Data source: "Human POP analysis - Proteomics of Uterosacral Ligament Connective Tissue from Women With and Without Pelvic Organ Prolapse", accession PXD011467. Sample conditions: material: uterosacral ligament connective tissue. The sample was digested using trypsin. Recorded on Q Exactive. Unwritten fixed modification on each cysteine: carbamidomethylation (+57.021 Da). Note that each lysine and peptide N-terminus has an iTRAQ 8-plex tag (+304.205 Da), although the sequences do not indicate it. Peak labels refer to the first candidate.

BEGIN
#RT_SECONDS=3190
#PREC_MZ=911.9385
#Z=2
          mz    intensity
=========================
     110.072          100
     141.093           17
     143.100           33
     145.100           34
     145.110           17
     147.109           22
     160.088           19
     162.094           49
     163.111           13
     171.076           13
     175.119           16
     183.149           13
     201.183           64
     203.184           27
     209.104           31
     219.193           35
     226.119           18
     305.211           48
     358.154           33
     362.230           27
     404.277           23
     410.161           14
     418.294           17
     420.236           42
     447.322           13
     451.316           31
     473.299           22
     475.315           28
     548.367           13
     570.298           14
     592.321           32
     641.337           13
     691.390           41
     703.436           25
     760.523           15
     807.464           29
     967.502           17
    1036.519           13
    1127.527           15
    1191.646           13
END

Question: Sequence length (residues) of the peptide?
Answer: Length: 13 residues.

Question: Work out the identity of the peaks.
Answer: 110.072 imm(H); 305.211 tag ion; 358.154 y3; 420.236 b1; 592.321 b3; 691.390 b4; 967.502 b6; 1127.527 b7

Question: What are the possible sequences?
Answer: {"DTAVFECLPQHAM": "99%"}

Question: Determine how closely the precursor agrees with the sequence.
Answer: theoretical_mz=911.9421; error=-3.9 ppm.

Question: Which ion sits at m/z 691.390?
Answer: The peak at m/z 691.390 is b4: the first 4 residues (DTAV), charge 1+.

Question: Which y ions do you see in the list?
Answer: y3.

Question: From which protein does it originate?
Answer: Beta-2-glycoprotein 1 (APOH, P02749), residues 168 to 180.